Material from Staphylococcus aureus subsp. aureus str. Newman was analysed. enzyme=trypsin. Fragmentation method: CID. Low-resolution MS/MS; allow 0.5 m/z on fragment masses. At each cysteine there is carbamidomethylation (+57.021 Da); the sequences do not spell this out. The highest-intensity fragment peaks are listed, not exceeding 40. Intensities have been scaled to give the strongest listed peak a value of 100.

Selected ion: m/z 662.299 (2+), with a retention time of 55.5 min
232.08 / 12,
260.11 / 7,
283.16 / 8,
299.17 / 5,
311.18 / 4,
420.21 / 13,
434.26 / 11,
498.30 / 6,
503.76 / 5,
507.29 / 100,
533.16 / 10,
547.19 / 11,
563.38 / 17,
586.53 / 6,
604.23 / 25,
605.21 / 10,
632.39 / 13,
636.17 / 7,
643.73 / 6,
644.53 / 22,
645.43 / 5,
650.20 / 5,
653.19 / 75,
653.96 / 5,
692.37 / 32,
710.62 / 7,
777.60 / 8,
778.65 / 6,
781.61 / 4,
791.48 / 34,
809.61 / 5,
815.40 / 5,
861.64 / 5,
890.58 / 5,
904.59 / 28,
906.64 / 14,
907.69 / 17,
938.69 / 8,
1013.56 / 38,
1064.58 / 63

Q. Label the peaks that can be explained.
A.
434.26 → y(4)
563.38 → y(5) +E
692.37 → y(6) +E
791.48 → y(7) +V
904.59 → y(8) +L
1064.58 → y(9) +C
260.11 → b(2) +CV
420.21 → b(3) +C
632.39 → b(5) +LV
890.58 → b(7) +EE
232.08 → a(2)
533.16 → b(4) or y(9)^2
653.19 → precursor-H2O^2

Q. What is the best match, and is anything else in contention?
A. CVCLVEETADK (prob. 0.99)